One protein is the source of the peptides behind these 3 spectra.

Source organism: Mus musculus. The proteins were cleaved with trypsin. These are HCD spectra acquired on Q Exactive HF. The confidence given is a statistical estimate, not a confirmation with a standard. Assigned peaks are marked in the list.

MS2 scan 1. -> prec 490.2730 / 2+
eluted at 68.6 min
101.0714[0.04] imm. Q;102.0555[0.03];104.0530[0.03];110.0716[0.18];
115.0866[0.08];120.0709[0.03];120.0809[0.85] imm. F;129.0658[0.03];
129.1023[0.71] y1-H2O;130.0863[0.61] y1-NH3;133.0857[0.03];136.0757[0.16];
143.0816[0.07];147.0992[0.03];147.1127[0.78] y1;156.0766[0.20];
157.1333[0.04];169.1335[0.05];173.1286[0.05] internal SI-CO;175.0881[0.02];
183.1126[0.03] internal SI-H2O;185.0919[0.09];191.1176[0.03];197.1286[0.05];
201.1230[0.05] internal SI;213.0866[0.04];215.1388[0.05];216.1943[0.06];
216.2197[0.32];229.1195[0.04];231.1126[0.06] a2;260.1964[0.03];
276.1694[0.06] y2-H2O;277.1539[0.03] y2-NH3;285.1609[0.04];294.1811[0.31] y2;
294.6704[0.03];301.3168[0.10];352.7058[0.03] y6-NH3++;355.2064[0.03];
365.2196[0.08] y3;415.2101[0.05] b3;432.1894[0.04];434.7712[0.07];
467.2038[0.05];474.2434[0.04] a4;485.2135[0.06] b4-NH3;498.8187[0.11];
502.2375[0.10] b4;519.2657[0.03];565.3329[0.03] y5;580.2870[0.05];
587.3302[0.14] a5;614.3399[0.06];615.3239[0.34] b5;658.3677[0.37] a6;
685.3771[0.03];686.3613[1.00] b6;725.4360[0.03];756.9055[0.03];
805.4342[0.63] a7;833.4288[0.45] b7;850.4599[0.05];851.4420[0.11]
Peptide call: (pyro)-QFRSIAFK 98%

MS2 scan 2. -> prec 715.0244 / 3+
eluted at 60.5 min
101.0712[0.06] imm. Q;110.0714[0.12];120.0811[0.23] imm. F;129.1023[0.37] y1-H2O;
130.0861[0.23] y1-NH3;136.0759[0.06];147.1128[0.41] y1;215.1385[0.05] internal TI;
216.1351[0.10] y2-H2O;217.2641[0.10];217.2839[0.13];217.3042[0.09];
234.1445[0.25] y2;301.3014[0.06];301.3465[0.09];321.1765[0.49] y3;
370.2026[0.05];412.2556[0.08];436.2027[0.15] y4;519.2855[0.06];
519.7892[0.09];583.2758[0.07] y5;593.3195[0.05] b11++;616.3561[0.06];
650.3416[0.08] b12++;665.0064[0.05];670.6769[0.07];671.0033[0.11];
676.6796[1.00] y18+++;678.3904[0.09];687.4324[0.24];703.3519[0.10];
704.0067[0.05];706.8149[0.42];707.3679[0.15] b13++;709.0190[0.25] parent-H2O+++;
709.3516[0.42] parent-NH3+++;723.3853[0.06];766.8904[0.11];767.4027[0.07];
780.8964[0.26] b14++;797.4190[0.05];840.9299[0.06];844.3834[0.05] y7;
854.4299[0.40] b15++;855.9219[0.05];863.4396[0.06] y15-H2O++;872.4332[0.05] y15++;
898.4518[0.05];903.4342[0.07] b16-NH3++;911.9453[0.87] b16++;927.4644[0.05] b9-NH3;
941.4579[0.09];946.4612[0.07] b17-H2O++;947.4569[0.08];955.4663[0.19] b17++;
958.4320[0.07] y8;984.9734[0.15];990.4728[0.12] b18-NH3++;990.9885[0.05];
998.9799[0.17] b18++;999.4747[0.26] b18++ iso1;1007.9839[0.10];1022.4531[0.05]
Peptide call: DGARSVTRTIQNNFFDSSK 99%

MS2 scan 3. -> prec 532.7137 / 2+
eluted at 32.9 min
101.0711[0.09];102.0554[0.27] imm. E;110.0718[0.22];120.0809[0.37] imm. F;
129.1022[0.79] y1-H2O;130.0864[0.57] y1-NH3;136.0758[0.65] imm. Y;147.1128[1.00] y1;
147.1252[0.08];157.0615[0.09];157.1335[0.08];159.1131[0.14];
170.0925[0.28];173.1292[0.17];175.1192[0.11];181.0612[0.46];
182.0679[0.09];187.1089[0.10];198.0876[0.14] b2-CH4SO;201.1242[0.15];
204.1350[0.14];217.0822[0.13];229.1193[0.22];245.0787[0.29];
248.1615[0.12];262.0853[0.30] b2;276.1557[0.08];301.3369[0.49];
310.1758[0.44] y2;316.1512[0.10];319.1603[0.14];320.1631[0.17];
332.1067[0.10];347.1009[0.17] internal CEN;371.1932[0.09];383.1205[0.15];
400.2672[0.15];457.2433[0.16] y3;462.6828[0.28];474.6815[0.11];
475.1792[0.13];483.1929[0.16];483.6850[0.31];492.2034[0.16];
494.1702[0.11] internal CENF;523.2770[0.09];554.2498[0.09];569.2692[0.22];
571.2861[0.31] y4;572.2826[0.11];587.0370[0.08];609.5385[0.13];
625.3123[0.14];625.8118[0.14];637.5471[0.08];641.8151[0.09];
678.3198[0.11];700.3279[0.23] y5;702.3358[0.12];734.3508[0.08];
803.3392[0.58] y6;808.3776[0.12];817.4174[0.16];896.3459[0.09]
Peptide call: NM(ox)CENFYK 99%

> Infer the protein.
Synaptojanin-1 (Synj1, Q8CHC4).